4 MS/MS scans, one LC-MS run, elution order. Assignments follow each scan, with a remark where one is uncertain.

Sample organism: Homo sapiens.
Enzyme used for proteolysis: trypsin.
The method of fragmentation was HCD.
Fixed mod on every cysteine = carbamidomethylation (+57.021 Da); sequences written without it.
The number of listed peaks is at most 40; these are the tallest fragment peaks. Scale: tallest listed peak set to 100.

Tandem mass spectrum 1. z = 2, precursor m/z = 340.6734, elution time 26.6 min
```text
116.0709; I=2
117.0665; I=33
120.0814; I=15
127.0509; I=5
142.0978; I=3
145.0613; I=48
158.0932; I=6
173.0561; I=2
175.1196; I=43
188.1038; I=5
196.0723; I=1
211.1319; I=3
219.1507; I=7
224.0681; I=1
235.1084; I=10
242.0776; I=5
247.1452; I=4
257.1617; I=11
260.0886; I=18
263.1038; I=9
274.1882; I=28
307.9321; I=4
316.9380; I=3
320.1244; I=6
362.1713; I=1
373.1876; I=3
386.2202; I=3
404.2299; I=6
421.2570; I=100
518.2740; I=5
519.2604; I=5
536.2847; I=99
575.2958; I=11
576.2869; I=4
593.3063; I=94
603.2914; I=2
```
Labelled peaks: 421.2570 y3; 536.2847 y4; 593.3063 y5; 145.0613 b2; 175.1196 y1; 117.0665 a2; 274.1882 y2; 260.0886 b3; 120.0814 Imm-F; 257.1617 y2-NH3; 575.2958 y5-H2O; 235.1084 internal DF-CO; 263.1038 internal DF; 219.1507 internal FV-CO; 320.1244 internal GDF; 158.0932 y1-NH3; 404.2299 y3-NH3; 127.0509 b2-H2O; 242.0776 b3-H2O; 519.2604 y4-NH3; 518.2740 y4-H2O; 247.1452 internal FV; 173.0561 internal GD; 362.1713 internal DFV
First choice: SGDFVR
Chance of being right: 0.99
Elemental formula: C29H45N9O10 | Calculated monoisotopic mass: 679.3289 Da | Backbone bonds with an ion: 5 of 5 | Protein: Peptidyl-prolyl cis-trans isomerase FKBP9 (FKBP9, O95302) | Species: Homo sapiens

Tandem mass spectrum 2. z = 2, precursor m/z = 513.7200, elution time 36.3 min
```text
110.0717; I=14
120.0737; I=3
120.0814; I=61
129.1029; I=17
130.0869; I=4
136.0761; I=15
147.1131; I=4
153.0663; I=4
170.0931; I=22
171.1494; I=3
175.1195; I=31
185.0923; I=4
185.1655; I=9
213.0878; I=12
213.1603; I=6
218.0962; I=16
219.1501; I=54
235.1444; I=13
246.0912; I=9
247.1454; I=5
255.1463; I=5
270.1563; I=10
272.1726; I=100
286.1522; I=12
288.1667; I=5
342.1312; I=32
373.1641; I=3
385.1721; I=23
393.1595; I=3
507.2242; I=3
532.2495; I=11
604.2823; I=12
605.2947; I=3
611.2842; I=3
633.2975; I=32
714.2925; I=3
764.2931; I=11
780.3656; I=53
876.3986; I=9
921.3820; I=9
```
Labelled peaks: 120.0814 Imm-F; 780.3656 y6; 633.2975 y5; 175.1195 y1; 532.2495 y4
First choice: N[Deamidated]MFTNQDR
Chance of being right: 0.50
Other possibilities: NMFTNQDR picked at isotope +1, probability 0.45
A deamidated peptide is hard to tell from a heavier isotope of the unmodified one.

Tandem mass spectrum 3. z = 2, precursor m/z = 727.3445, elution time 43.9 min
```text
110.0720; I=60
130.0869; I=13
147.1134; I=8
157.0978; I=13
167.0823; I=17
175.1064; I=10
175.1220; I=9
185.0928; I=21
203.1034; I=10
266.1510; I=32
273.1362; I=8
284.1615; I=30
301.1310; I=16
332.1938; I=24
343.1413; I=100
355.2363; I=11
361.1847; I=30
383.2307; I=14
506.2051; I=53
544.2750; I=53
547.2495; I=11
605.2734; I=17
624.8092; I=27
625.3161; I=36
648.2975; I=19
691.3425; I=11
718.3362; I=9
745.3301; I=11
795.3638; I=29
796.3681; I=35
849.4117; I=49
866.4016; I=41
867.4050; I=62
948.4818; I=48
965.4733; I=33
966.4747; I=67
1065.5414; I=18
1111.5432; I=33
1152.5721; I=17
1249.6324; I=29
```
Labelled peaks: 343.1413 b2; 110.0720 Imm-H; 544.2750 y5; 506.2051 b3; 849.4117 y8; 948.4818 y9; 625.3161 y11(2+) 13C; 1111.5432 y10; 624.8092 y11(2+); 332.1938 y3; 605.2734 b4; 301.1310 internal HY; 130.0869 y1-NH3; 157.0978 internal VG; 691.3425 y6; 745.3301 b6-H2O; 718.3362 precursor-H2O(2+); 147.1134 y1; 273.1362 internal HY-CO
First choice: [Acetyl]-YHYVGTFPDGQK
Chance of being right: 0.99
Elemental formula: C68H92N16O20 | Calculated monoisotopic mass: 1452.6674 Da | Backbone bonds with an ion: 8 of 11 | Protein: Peptidyl-prolyl cis-trans isomerase FKBP9 (FKBP9, O95302) | Species: Homo sapiens

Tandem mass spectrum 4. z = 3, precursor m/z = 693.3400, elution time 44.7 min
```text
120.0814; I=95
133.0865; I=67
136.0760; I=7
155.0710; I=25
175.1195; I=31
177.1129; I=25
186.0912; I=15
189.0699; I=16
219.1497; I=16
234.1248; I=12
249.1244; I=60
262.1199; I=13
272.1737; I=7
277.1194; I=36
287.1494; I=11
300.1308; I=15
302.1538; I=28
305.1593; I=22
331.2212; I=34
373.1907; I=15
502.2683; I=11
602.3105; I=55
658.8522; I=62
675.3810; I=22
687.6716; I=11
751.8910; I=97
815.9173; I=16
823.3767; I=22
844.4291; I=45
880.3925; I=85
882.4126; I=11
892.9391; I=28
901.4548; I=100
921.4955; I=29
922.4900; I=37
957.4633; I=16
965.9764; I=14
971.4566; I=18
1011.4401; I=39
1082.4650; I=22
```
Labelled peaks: 901.4548 y17(2+); 751.8910 y14(2+); 120.0814 Imm-F; 658.8522 y13(2+); 249.1244 a2; 602.3105 y12(2+); 844.4291 y16(2+); 277.1194 b2; 331.2212 y2; 175.1195 y1; 892.9391 y17-NH3(2+); 957.4633 y18-NH3(2+); 815.9173 y15(2+); 300.1308 internal NGQ; 965.9764 y18(2+); 687.6716 precursor-NH3(3+); 502.2683 y10(2+)
First choice: FENGQWIAETGVSGGVDRR
Chance of being right: 0.99
Elemental formula: C89H136N28O30 | Calculated monoisotopic mass: 2076.9977 Da | Backbone bonds with an ion: 10 of 18 | Protein: Protein chibby homolog 1 (CBY1, Q9Y3M2) | Species: Homo sapiens